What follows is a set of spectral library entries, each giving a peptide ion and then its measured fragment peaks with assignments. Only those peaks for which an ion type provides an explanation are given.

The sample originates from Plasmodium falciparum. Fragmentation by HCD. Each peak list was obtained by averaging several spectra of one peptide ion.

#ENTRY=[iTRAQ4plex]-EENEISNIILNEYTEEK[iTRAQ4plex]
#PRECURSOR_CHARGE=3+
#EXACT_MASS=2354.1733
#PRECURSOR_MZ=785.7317
mz:102.055 ab:181 "imm(E)"
mz:136.076 ab:419 "imm(Y)"
mz:145.109 ab:320 "cleaved tag"
mz:200.140 ab:122 "int. NI-28"
mz:201.124 ab:127 "int. IS"
mz:202.083 ab:135 "int. SN"
mz:226.083 ab:112 "int. EN-18"
mz:228.135 ab:170 "int. NI"
mz:244.094 ab:198 "int. EN"
mz:291.216 ab:999 "y1"
mz:357.179 ab:127 "int. NEI"
mz:402.249 ab:125 "y2-18"
mz:420.259 ab:358 "y2"
mz:517.240 ab:108 "b3"
mz:531.293 ab:114 "y3-18"
mz:549.304 ab:192 "y3"
mz:646.284 ab:756 "b4"
mz:650.352 ab:416 "y4"
mz:759.368 ab:468 "b5"
mz:813.415 ab:375 "y5"
mz:828.390 ab:274 "b6-18"
mz:846.400 ab:194 "b6"
mz:960.444 ab:797 "b7"
mz:1056.503 ab:342 "y7"
mz:1073.528 ab:407 "b8"
mz:1169.587 ab:262 "y8"
$$$$
Probability: 99%

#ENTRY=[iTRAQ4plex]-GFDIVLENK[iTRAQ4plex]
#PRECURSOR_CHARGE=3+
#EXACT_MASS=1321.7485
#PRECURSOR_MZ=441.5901
mz:145.109 ab:95 "cleaved tag"
mz:202.130 ab:24 "b1"
mz:215.139 ab:69 "int. LE-28"
mz:229.119 ab:15 "int. DI"
mz:243.134 ab:33 "int. LE"
mz:291.216 ab:267 "y1"
mz:321.205 ab:19 "a2"
mz:349.200 ab:53 "b2"
mz:388.233 ab:84 "y2-17"
mz:405.259 ab:290 "y2"
mz:464.227 ab:999 "b3"
mz:516.291 ab:135 "y3-18"
mz:517.278 ab:40 "y3-17"
mz:534.302 ab:227 "y3"
mz:549.317 ab:48 "a4"
mz:577.312 ab:479 "b4"
mz:647.386 ab:152 "y4"
mz:676.380 ab:138 "b5"
$$$$
Probability: 99%

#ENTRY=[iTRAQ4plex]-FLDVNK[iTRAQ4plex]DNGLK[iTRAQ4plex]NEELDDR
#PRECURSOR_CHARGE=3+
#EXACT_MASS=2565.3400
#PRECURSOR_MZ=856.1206
mz:145.108 ab:282 "cleaved tag"
mz:175.119 ab:548 "y1"
mz:290.146 ab:999 "y2"
mz:292.179 ab:155 "b1"
mz:405.262 ab:83 "b2"
mz:520.289 ab:302 "b3"
mz:619.362 ab:69 "b4"
mz:723.870 ab:304 "y11^2+"
mz:838.997 ab:81 "b11^2+"
mz:850.118 ab:157 "prec-18^3+"
mz:890.387 ab:102 "y7"
mz:974.504 ab:107 "y14^2+"
mz:1024.039 ab:205 "y15^2+"
mz:1120.628 ab:101 "b7"
mz:1138.097 ab:213 "y17^2+"
mz:1139.109 ab:358 "b16^2+"
mz:1188.110 ab:90 "b17-17^2+"
mz:1196.620 ab:125 "b17^2+"
$$$$
Probability: 99%

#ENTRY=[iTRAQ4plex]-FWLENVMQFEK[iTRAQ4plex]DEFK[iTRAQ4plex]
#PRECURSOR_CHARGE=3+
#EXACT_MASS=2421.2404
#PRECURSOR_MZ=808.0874
mz:145.109 ab:338 "cleaved tag"
mz:159.091 ab:73 "imm(W)"
mz:243.133 ab:88 "int. LE"
mz:291.215 ab:999 "y1"
mz:388.229 ab:84 "int. K[iTRAQ4plex]D"
mz:402.243 ab:231 "int. EK[iTRAQ4plex]"
mz:438.283 ab:510 "y2"
mz:477.777 ab:241 "y5^2+"
mz:478.254 ab:190 "b2"
mz:549.316 ab:309 "y3-18"
mz:563.345 ab:110 "a3"
mz:567.326 ab:395 "y3"
mz:591.343 ab:300 "b3"
mz:615.834 ab:277 "y7^2+"
mz:664.340 ab:91 "y4-18"
mz:670.855 ab:92 "y8-18^2+"
mz:671.350 ab:168 "y8-17^2+"
mz:682.353 ab:287 "y4"
mz:720.383 ab:324 "b4"
mz:745.382 ab:138 "y9^2+"
mz:794.921 ab:85 "y10^2+"
mz:802.411 ab:151 "prec-17^3+"
mz:834.426 ab:383 "b5"
mz:851.941 ab:258 "y11^2+"
mz:916.460 ab:123 "y12^2+"
mz:933.494 ab:190 "b6"
mz:954.550 ab:162 "y5"
mz:972.999 ab:201 "y13^2+"
$$$$
Probability: 99%